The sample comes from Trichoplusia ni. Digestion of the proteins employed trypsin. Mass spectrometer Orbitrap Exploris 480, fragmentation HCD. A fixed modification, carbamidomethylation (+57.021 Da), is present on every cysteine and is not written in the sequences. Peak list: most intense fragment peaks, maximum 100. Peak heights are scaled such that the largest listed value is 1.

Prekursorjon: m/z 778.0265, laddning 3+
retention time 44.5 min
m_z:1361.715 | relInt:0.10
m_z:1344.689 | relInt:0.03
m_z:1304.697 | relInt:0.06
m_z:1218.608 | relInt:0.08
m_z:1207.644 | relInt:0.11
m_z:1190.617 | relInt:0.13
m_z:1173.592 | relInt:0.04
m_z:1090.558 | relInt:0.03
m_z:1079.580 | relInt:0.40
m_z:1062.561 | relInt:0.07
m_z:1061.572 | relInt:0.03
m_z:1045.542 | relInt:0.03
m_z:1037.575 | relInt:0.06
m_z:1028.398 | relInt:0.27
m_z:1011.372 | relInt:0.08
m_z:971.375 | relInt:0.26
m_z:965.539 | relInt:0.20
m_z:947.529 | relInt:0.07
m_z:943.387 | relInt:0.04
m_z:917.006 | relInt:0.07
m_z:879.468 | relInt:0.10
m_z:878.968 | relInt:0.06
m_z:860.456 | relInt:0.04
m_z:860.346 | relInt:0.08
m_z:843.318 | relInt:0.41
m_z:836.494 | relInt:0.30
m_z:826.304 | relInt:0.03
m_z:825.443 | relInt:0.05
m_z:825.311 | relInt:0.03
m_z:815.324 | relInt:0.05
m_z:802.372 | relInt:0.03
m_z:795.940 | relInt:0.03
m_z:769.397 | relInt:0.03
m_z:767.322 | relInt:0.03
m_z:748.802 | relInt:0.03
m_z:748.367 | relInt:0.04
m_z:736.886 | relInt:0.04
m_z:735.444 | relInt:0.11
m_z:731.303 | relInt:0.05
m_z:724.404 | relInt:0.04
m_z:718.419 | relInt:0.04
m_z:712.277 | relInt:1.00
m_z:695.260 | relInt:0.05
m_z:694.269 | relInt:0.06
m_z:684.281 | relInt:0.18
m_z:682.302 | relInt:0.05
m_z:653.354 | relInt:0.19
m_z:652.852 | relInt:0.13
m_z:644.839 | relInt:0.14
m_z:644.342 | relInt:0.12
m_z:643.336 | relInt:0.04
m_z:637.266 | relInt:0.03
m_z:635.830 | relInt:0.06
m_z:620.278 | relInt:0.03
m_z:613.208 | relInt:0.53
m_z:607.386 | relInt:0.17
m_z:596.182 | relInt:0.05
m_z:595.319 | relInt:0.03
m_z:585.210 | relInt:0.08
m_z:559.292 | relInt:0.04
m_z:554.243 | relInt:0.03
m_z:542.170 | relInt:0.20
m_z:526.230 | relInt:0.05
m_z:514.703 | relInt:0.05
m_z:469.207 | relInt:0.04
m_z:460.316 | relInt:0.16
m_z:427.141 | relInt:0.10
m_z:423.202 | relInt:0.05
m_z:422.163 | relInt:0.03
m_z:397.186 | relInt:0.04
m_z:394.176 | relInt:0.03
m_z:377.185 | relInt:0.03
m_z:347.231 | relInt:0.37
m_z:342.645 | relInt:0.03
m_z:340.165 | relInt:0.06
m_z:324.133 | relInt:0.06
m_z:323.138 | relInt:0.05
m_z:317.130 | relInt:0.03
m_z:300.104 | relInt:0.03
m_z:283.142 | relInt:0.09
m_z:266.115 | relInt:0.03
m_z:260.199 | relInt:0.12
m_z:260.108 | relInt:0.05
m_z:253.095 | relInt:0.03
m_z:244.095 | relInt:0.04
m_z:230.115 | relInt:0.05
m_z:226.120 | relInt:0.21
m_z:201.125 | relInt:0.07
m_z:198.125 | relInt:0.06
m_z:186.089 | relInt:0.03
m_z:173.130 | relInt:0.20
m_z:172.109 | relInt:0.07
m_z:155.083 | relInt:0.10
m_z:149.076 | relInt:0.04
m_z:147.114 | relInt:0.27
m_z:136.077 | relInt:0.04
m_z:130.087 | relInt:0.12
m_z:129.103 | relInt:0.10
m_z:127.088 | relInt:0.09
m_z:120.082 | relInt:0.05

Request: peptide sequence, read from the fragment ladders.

Precursor neutral mass is 2331.058 Da (m/z 778.0265, charge state 3+).

Here is the y series, read from the C-terminus and starting from water plus a proton (19.018):
y1 147.114: +128.096 = K
y2 260.199: +113.085 = L/I
y3 347.231: +87.032 = S
y4 460.316: +113.085 = L/I
y5 607.386: +147.070 = F
y6 735.444: +128.058 = Q
y7 836.494: +101.050 = T
y8 965.539: +129.045 = E
y9 1079.580: +114.041 = N
y10 1207.644: +128.064 = Q
y11 1304.697: +97.053 = P
y12 1361.715: +57.018 = G
From the last y ion up to MH+: 970.35 = a gap, not read here

The b series is read from the N-terminus and starts from a proton (1.007):
b 427.141: +426.134 = a gap, not read here
b 542.170: +115.029 = D
b 613.208: +71.038 = A
b 712.277: +99.069 = V
b 843.318: +131.041 = M
b 971.375: +128.057 = Q
b 1028.398: +57.023 = G

Together the steps give {426.134}DAVMQGPQNETQFLSLK, with each open stretch written as its mass. L stands for leucine or isoleucine, which have the same mass.

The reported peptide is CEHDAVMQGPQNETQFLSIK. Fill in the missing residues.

426.134 = C(+57.02)EH (calculated 426.132)
The whole peptide comes to 2331.062 Da, against 2331.058 measured.

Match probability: 0.99
Peak identities: 712.277 b6; 613.208 b5; 843.318 b7; 1079.580 y9; 347.231 y3; 836.494 y7; 1028.398 b9; 147.114 y1; 971.375 b8; 226.120 internal PQ; 542.170 b4; 965.539 y8; 173.130 internal LS-CO; 653.354 y11++ isotope; 684.281 b12++; 607.386 y5; 460.316 y4; 644.839 y11-NH3++ isotope; 1190.617 y10-NH3; 652.852 y11++; 130.087 y1-NH3; 260.199 y2; 644.342 y11-NH3++; 735.444 y6; 1207.644 y10; 427.141 b3; 129.103 y1-H2O; 155.083 internal GP; 1361.715 y12; 283.142 internal QGP; 127.088 internal GP-CO; 585.210 a5; 1011.372 b9-NH3; 201.125 internal LS; 1062.561 y9-NH3; 947.529 y8-H2O; 1304.697 y11; 694.269 b6-H2O; 340.165 internal PQN; 324.133 internal HDA; 198.125 internal PQ-CO; 260.108 internal MQ; 514.703 b9++; 120.082 Imm-F; 423.202 internal HDAV; 815.324 a7; 230.115 internal TQ; 943.387 a8; 244.095 internal NE; 718.419 y6-NH3; 469.207 internal PQNE; 397.186 internal GPQN; 422.163 b7++; 186.089 internal QG; 1344.689 y12-NH3; 377.185 internal TQF; 1061.572 y9-H2O; 317.130 internal MQG; 253.095 internal HD; 825.311 b7-H2O; 748.802 b13++; 595.319 y10-H2O++